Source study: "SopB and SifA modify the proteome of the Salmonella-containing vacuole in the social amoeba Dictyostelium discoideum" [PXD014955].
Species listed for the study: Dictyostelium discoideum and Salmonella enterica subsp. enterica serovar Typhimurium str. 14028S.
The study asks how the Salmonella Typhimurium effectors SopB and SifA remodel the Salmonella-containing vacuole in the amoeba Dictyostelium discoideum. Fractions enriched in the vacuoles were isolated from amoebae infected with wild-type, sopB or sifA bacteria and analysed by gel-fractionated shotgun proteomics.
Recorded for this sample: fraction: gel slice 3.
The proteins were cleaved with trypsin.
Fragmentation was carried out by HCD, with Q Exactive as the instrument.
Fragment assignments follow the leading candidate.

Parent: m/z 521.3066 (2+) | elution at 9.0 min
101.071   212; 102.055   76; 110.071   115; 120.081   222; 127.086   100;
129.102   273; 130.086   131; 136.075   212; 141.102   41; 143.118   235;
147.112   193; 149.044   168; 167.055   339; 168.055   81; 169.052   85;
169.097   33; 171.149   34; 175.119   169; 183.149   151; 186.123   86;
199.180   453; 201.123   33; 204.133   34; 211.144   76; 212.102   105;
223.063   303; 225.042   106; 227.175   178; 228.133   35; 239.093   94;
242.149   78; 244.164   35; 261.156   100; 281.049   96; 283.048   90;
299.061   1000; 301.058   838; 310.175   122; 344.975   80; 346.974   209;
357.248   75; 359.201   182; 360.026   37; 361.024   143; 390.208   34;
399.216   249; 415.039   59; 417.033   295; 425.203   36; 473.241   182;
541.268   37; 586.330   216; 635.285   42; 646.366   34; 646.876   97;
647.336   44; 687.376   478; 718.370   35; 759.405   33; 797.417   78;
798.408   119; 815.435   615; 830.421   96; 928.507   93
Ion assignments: {"y1+ +R": 175.12, "y3+ +PS": 359.20, "y4+ +N": 473.24, "y5+ +I": 586.33, "y6+ +T": 687.38, "y7+ +Q": 815.44, "y8+ +L": 928.51, "b2+ +IL": 227.18, "y7-H2O+": 797.42, "y7-NH3+": 798.41, "y7-H2O++": 399.22, "a2+": 199.18, "immonium Q": 101.07}
Proposed peptide: ILQTINPSR
Match confidence: confident
PTMs: none; Formula: C45H80N14O14; Precursor error: +0.8 ppm; Backbone bonds with an ion: 7 of 8; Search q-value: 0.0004; Protein: Peptidase S9 prolyl oligopeptidase catalytic domain-containing protein (DDB_G0283989, Q54QE3); Protein's organism: Dictyostelium discoideum; Order not fixed by the main ion series: P7-S8